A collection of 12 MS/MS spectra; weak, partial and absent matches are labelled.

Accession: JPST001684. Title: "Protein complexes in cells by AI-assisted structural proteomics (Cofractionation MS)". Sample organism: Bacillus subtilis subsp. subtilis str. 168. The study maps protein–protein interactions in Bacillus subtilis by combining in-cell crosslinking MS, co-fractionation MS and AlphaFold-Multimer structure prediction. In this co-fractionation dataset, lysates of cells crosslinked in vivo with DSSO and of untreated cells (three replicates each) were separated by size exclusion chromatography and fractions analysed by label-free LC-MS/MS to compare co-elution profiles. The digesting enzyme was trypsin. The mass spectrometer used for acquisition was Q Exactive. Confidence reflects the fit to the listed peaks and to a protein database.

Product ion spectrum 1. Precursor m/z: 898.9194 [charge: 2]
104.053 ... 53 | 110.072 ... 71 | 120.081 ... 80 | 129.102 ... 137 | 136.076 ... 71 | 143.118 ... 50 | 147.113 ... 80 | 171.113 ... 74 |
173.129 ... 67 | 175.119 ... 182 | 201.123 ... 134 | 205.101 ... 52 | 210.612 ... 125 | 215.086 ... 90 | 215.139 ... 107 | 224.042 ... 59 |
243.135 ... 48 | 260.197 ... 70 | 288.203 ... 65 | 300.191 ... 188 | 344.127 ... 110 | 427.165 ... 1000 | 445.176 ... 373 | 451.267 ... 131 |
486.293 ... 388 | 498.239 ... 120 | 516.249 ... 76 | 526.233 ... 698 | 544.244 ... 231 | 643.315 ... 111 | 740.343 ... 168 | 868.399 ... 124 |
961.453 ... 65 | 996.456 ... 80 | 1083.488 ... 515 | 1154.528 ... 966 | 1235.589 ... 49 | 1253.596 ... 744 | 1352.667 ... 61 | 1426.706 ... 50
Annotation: y1 (175.119) | y2 (288.203) | y3 (451.267) | y5 (740.343) | y6 (868.399) | y7 (996.456) | y8 (1083.488) | y9 (1154.528) | y10 (1253.596) | y11 (1352.667) | b3 (344.127) | b4 (445.176) | b5 (544.244) | b6 (643.315) | y10-H2O (1235.589) | b4-H2O (427.165) | b5-H2O (526.233) | a5 (516.249) | internal VA-CO (143.118) | internal VA (171.113) | internal TV-CO (173.129) | internal TV (201.123) | internal TVV (300.191) | Imm-M (104.053) | Imm-Y (136.076)
Call: [-17.0265]-QTMTVVASQQC[+71.0371]DYLR 90%
Protein: Uncharacterized protein YsmA (ysmA, P11469)
Location: 65-79
Measured neutral mass: 1795.824 Da

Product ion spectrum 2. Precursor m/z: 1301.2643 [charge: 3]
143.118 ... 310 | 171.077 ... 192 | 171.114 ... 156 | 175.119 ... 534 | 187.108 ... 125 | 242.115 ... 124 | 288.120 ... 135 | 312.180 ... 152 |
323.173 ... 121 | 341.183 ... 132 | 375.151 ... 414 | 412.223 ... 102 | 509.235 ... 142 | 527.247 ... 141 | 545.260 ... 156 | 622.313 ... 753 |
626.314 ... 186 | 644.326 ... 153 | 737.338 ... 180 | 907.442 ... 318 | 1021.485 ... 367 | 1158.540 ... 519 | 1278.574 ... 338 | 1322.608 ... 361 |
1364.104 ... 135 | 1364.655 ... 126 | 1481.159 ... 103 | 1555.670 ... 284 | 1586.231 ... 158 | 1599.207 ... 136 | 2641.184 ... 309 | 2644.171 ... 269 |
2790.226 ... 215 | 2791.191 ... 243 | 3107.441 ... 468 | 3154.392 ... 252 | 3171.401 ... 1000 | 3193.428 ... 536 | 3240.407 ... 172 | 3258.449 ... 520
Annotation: y1 (175.119) | y2 (312.180) | y4 (622.313) | y5 (737.338) | y7 (907.442) | y8 (1021.485) | y9 (1158.540) | y21²⁺ (1278.574) | y23 (2790.226) | y27 (3171.401) | y27²⁺ (1586.231) | y28 (3258.449) | b2 (171.114) | b6 (545.260) | b7 (644.326) | y27-CH4SO (3107.441) | y27-NH3 (3154.392) | y28-H2O (3240.407) | b4-H2O (341.183) | b5-H2O (412.223) | b6-H2O (527.247) | b7-H2O (626.314) | a2 (143.118) | internal VS (187.108) | internal TAD (288.120) | internal STAD (375.151)
Call: GLSTADVSPNGIM[Oxidation]SPFDESMTSLNLYHNGIDFYHR 85% or GLSTADVSPNGIMSPFDESM[Oxidation]TSLNLYHNGIDFYHR 5%
Same sequence; the site is what is uncertain.
Precursor error: -0.3 ppm
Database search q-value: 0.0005
Protein: Aryl-phospho-beta-D-glucosidase BglH (bglH, P40740)
Location: 33-67
Measured neutral mass: 3900.771 Da

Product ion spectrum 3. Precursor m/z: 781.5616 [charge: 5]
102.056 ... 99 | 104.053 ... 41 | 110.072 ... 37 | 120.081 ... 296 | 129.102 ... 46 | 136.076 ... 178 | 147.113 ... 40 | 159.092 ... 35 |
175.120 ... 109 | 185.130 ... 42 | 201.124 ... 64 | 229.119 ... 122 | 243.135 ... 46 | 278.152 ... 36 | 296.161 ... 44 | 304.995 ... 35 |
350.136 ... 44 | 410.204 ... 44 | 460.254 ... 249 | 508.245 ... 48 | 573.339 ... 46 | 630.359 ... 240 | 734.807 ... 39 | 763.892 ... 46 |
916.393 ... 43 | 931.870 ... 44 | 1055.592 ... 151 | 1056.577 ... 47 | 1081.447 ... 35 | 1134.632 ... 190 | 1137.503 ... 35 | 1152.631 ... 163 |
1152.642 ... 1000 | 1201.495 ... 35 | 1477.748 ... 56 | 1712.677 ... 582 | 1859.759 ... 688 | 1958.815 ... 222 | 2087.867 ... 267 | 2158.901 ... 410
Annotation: y1 (175.120) | y4 (460.254) | y5 (573.339) | y6 (630.359) | y11 (1055.592) | y12 (1152.642) | b13²⁺ (734.807) | b15 (1712.677) | b16 (1859.759) | b17 (1958.815) | b18 (2087.867) | b19 (2158.901) | y12-H2O (1134.632) | a1 (102.056) | internal AL (185.130) | internal VE-CO (201.124) | internal VE (229.119) | internal LE (243.135) | internal PPT-H2O (278.152) | internal PPT (296.161) | internal EYG (350.136) | internal PPTGG (410.204) | Imm-M (104.053) | Imm-H (110.072) | Imm-F (120.081) | Imm-Y (136.076)
Call: EREAGNDEAHLMDEDFVEALEYGMPPTGGLGIGIDR 90%
Precursor error: -0.3 ppm
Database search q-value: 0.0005
Protein: Lysine--tRNA ligase (lysS, P37477)
Location: 441-476
Measured neutral mass: 3902.772 Da

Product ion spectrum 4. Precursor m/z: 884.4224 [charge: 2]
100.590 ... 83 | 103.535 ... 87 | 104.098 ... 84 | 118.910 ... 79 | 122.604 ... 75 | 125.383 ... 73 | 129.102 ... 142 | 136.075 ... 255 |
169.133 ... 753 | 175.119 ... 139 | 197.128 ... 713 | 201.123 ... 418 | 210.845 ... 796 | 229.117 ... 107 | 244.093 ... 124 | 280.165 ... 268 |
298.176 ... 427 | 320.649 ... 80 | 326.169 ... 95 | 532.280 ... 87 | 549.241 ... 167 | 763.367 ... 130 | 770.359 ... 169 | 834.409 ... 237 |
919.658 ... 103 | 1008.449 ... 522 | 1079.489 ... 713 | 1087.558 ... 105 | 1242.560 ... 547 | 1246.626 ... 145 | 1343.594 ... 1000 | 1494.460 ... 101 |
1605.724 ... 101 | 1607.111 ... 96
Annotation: y1 (175.119) | y5 (549.241) | y7 (763.367) | y8 (834.409) | y9 (1008.449) | y10 (1079.489) | y11 (1242.560) | y12 (1343.594) | y14²⁺ (770.359) | b2 (229.117) | b3 (326.169) | a2 (201.123) | a3 (298.176) | internal PV-CO (169.133) | internal PV (197.128) | Imm-Y (136.075)
Call: DIPVTYAC[+71.0371]ATLGEMGR 90%
Protein: Probable N-acetyl-alpha-D-glucosaminyl L-malate deacetylase 2 (bshB2, O31857)
Location: 30-45
Measured neutral mass: 1766.830 Da

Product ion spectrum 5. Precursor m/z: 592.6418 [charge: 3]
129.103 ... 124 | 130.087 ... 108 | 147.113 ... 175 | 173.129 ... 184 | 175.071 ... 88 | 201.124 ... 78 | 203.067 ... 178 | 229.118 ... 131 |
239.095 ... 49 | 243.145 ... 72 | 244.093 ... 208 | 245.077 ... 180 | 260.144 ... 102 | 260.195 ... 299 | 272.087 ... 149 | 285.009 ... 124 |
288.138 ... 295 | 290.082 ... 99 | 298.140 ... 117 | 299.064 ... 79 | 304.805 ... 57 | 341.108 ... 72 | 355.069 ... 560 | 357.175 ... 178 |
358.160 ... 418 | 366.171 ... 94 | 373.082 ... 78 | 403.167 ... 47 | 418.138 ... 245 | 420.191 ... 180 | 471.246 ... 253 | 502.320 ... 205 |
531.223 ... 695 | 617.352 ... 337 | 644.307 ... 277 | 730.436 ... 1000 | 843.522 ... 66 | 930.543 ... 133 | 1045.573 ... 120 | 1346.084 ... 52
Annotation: y1 (147.113) | y2 (260.195) | y4 (502.320) | y5 (617.352) | y6 (730.436) | y7 (843.522) | y8 (930.543) | y9 (1045.573) | b2 (288.138) | b3 (403.167) | b4 (531.223) | b5 (644.307) | y1-H2O (129.103) | y1-NH3 (130.087) | a2 (260.144) | internal IS-CO (173.129) | internal SD-CO (175.071) | internal IS (201.124) | internal SD (203.067) | internal LD (229.118) | internal DQ (244.093) | internal DE (245.077) | internal C[+71.0371]D (290.082) | internal DQI (357.175) | internal LDE (358.160) | internal C[+71.0371]DQ (418.138) | internal ILDE (471.246)
Call: IC[+71.0371]DQISDSILDEILK 90%
Protein: S-adenosylmethionine synthase (metK, P54419)
Location: 21-35
Measured neutral mass: 1774.904 Da

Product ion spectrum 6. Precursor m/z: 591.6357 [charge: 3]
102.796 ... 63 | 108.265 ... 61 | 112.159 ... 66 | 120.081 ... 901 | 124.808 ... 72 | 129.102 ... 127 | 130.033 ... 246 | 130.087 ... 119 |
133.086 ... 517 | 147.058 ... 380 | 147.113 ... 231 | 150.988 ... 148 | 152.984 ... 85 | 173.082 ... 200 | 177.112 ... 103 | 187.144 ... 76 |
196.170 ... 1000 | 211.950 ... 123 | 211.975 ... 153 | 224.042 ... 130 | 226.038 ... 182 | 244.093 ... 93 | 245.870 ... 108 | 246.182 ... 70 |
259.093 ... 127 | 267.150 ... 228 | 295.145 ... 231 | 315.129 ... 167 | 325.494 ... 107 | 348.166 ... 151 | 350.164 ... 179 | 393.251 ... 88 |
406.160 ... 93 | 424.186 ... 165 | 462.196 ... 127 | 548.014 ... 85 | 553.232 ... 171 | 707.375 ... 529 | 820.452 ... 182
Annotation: y1 (147.113) | y2 (246.182) | y3 (393.251) | y6 (707.375) | y7 (820.452) | b2 (295.145) | b3 (424.186) | b4 (553.232) | y1-H2O (129.102) | y1-NH3 (130.087) | a2 (267.150) | internal DQA (315.129) | internal FEE (406.160) | internal DQAF (462.196) | Imm-F (120.081)
Call: FFEEIC[+71.0371]LLDQAFVK 90%
Protein: Elongation factor Ts (tsf, P80700)
Location: 234-247
Measured neutral mass: 1771.885 Da

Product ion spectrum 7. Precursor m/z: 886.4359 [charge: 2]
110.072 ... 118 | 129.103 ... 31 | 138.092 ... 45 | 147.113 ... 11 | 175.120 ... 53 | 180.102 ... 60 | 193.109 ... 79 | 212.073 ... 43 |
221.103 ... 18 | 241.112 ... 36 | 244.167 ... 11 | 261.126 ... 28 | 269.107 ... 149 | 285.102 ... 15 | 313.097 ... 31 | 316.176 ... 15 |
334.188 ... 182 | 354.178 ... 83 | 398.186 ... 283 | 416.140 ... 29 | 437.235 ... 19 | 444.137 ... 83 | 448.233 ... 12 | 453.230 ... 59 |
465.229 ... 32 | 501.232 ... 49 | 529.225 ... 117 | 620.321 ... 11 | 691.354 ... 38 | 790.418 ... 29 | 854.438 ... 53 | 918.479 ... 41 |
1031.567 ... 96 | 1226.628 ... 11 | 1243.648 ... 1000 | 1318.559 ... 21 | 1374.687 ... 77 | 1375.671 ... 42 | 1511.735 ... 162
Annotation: y1 (175.120) | y3 (448.233) | y5 (620.321) | y6 (691.354) | y7 (790.418) | y8 (918.479) | y9 (1031.567) | y11 (1243.648) | y12 (1374.687) | y13 (1511.735) | b2 (261.126) | b3 (398.186) | b4 (529.225) | y11-NH3 (1226.628) | b3-CH4SO (334.188) | b4-CH4SO (465.229) | a4 (501.232) | p-CH4SO²⁺ (854.438) | internal HM-CO (241.112) | internal HM (269.107) | internal M[+15.9949]H (285.102) | internal M[+15.9949]HM (416.140) | Imm-H (110.072)
Call: IM[+15.9949]HMPDLQVAATC[+71.0371]VR 90%
Protein: Aspartate-semialdehyde dehydrogenase (asd, Q04797)
Location: 229-243
Measured neutral mass: 1770.857 Da

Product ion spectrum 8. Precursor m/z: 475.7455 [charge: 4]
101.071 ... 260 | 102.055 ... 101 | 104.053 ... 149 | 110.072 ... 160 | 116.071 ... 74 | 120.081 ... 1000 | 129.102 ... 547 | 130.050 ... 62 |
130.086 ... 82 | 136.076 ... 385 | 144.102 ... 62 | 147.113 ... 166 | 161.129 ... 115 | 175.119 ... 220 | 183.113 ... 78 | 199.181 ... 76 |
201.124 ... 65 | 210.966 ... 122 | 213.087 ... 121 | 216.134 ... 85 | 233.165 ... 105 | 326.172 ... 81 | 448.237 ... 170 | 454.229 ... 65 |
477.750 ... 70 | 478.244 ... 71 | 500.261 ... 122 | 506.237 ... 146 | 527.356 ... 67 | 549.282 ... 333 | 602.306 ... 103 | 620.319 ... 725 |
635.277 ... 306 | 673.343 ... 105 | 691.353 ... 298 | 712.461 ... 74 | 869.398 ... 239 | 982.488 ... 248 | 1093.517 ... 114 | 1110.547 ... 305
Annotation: y1 (175.119) | y3 (448.237) | y4 (549.282) | y5 (620.319) | y6 (691.353) | b7 (869.398) | b8 (982.488) | b9 (1110.547) | y5-H2O (602.306) | y6-H2O (673.343) | b9-NH3 (1093.517) | internal PD (213.087) | internal PDL (326.172) | internal PDLQ (454.229) | Imm-Q (101.071) | Imm-M (104.053) | Imm-H (110.072)
Call: KIMHM[+15.9949]PDLQVAATC[+71.0371]VR 55% or KIM[+15.9949]HMPDLQVAATC[+71.0371]VR 35%
Same sequence; the site is what is uncertain.
Protein: Aspartate-semialdehyde dehydrogenase (asd, Q04797)
Location: 228-243
Measured neutral mass: 1898.953 Da

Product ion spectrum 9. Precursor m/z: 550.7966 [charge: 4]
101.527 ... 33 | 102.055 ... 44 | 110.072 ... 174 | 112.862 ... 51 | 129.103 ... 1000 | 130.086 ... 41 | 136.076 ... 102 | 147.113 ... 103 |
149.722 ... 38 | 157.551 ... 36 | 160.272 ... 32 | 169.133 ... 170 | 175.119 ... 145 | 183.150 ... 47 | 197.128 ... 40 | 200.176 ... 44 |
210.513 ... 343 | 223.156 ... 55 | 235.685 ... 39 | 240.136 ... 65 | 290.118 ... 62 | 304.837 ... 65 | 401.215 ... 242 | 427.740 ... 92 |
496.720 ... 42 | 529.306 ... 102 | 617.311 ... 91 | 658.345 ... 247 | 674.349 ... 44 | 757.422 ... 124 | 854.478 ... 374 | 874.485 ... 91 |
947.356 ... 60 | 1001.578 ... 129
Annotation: y1 (175.119) | y3 (401.215) | y4 (529.306) | y5 (658.345) | y6 (757.422) | y7 (854.478) | y7²⁺ (427.740) | b7 (874.485) | b12²⁺ (617.311) | Imm-E (102.055) | Imm-H (110.072)
Call: KIHINMHGSSGALPVEKPER 90%
Precursor error: -0.4 ppm
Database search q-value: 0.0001
Protein: Sucrose-6-phosphate hydrolase (sacA, P07819)
Location: 351-370
Measured neutral mass: 2199.157 Da

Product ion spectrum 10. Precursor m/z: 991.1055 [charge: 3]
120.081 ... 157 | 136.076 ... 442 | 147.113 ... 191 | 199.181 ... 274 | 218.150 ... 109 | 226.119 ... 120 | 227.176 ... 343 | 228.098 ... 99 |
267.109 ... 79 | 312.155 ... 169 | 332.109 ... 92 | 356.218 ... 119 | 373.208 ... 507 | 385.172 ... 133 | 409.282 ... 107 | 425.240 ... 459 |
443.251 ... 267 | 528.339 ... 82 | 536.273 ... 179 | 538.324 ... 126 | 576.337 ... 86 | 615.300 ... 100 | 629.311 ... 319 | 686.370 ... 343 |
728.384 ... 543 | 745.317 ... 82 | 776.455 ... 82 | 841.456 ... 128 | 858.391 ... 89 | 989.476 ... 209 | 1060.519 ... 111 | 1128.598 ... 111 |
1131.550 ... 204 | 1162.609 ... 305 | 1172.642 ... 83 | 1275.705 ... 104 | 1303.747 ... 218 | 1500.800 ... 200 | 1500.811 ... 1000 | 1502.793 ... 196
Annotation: y1 (147.113) | y2 (218.150) | y6 (686.370) | y9 (989.476) | y10 (1060.519) | y11 (1131.550) | b2 (267.109) | b6 (745.317) | b7 (858.391) | y4-NH3 (443.251) | Imm-F (120.081) | Imm-Y (136.076)
Call: EHTVDYIGFSYYMSM[Oxidation]AASTDPEELAK 50% or EHTVDYIGFSYYM[Oxidation]SMAASTDPEELAK 40%
Same sequence; the site is what is uncertain.
Protein: Aryl-phospho-beta-D-glucosidase BglH (bglH, P40740)
Location: 296-321
Measured neutral mass: 2970.295 Da

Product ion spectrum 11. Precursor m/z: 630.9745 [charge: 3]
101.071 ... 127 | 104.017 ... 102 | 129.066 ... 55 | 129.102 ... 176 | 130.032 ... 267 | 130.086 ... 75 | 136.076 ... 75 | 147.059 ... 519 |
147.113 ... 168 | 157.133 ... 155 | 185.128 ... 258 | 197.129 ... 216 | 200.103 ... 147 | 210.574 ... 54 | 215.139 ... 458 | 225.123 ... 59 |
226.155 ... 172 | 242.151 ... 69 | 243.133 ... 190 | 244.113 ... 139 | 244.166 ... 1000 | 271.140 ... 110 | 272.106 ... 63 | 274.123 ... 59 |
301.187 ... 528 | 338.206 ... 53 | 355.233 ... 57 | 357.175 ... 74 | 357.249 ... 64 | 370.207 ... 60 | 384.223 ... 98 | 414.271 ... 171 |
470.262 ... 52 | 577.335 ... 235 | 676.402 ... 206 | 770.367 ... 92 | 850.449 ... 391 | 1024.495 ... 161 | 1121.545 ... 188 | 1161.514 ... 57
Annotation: y1 (147.113) | y2 (244.166) | y3 (301.187) | y4 (414.271) | y5 (577.335) | y6 (676.402) | y7 (850.449) | y8 (1024.495) | y9 (1121.545) | b2 (185.128) | b4 (384.223) | b8 (770.367) | y1-H2O (129.102) | y1-NH3 (130.086) | y2-H2O (226.155) | a2 (157.133) | internal AQ (200.103) | internal PC[+71.0371]-CO (244.113) | internal AAQ (271.140) | internal PC[+71.0371] (272.106) | internal C[+71.0371]V (274.123) | internal AAQV (370.207) | Imm-Q (101.071) | Imm-Y (136.076)
Call: IAAQVGDDPC[+71.0371]C[+71.0371]VYIGPK 90%
Protein: 6-phosphogluconate dehydrogenase, NAD(+)-dependent, decarboxylating (gntZ, P12013)
Location: 158-174
Measured neutral mass: 1889.902 Da

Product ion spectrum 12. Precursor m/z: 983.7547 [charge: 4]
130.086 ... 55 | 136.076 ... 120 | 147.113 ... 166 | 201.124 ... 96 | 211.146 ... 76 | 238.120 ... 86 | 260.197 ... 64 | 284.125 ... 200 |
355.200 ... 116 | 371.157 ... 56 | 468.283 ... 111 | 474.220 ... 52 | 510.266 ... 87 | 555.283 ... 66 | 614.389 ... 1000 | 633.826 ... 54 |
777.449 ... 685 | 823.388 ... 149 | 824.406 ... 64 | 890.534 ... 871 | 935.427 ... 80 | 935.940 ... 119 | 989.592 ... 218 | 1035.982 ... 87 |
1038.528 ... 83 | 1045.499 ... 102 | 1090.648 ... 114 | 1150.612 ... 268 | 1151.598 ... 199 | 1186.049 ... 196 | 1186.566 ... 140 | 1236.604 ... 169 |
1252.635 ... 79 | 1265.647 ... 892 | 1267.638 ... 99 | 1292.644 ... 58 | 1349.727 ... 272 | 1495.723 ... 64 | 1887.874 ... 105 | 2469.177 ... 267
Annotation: y1 (147.113) | y2 (260.197) | y6 (614.389) | y7 (777.449) | y8 (890.534) | y9 (989.592) | y10 (1090.648) | y13 (1349.727) | b7 (823.388) | b10 (1150.612) | b11 (1265.647) | b16 (1887.874) | b21²⁺ (1186.049) | y1-NH3 (130.086) | b9-H2O²⁺ (510.266) | b16-H2O²⁺ (935.427) | b16-NH3²⁺ (935.940) | b18-NH3²⁺ (1035.982) | internal VT (201.124) | internal PDA (284.125) | internal PGTV (355.200) | internal SPDA (371.157) | internal PGTVI (468.283) | Imm-Y (136.076)
Call: RHMQNGVTLIDPM[Oxidation]NTYISPDAVIGSDTVIYPGTVIK 90%
Precursor error: +0.9 ppm
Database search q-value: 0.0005
Protein: Bifunctional protein GlmU (glmU, P14192)
Location: 247-282
Measured neutral mass: 3930.990 Da